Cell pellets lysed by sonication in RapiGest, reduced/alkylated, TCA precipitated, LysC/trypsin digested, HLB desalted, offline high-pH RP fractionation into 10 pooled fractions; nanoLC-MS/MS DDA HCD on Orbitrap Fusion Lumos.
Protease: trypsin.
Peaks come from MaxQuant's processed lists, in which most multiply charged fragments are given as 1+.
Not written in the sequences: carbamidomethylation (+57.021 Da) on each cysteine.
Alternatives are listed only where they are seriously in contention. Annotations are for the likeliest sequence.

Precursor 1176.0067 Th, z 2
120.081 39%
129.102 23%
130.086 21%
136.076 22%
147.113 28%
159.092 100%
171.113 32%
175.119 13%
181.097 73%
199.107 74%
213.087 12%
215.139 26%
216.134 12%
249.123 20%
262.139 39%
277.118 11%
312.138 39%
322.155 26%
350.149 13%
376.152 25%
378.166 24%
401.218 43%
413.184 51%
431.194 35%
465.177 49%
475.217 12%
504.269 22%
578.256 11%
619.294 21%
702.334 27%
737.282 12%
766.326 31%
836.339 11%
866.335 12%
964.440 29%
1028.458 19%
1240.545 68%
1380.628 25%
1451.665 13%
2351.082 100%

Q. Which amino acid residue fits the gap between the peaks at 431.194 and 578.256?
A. A difference of 147.062 is observed; it matches phenylalanine (F), residue mass 147.068.

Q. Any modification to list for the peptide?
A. Reportable modification: yes; oxidation on M15.

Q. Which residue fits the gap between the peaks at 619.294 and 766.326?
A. The spacing of 147.032 matches methionine (M) with oxidation, whose residue mass is 147.035.

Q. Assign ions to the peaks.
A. y(1) = 147.11, y(2) = 262.14, y(4) = 504.27, y(5) = 619.29, y(6) = 766.33, y(8) = 1028.46, y(10) = 1240.55, b(2) = 199.11, b(4) = 431.19, b(5) = 578.26, b(7) = 836.34, y(1)-H2O = 129.10, y(1)-NH3 = 130.09, y(6)-CH4SO = 702.33, y(12)-CH4SO = 1380.63, y(13)-CH4SO = 1451.67, b(2)-H2O = 181.10, b(3)-H2O = 312.14, b(4)-H2O = 413.18, a(2) = 171.11, internal PD = 213.09, internal TF = 249.12, internal FE = 277.12, internal PDY = 376.15, internal TFE = 378.17, internal PDYV = 475.22, internal PDYVM[+15.9949]D = 737.28, Imm-F = 120.08, Imm-Y = 136.08

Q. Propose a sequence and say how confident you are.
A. PTMTFEEAGFPDYVM[+15.9949]DEIDK
Match confidence: confident, 99%

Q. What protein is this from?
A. RNA helicase (LOC118273073, A0A9R0D9X5, Spodoptera frugiperda), residues 106 to 125.